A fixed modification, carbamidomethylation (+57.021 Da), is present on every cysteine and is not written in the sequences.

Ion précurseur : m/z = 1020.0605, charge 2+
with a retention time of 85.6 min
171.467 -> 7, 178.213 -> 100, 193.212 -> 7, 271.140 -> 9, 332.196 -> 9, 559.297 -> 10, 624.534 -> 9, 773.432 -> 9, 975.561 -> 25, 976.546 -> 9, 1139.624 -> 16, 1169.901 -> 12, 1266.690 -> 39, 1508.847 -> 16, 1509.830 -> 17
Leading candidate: FLAAQK(gg)GAYPIIFTAWK (90%)
Modified residues: a diglycine remnant of ubiquitin on K6
Elemental formula: C100H147N23O23
Calculated mass: 2038.1040 Da
Explained intensity: 36%
From protein: Armadillo repeat-containing protein 6 (ARMC6, Q6NXE6)
Protein positions: 129-145
Measured neutral mass: 2038.106 Da
Order taken from the database: F1-A3, A4-Q5, G7-Y9, P10-K17
Ions assigned:
int AAQ: 271.14
b3: 332.20
b6: 773.43
y8: 975.56
y11: 1266.69
y12: 1508.85

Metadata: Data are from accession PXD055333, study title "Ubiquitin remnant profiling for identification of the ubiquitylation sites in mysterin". Source species: Homo sapiens. Sample conditions: strain: HEK293T; material: cells; genotype: mysterin RZ finger mutant (H4509A) overexpression; extract: K-ε-GG ubiquitin remnant peptide enrichment. Proteolysis: trypsin. MS/MS on Orbitrap Fusion Lumos, fragmentation by HCD.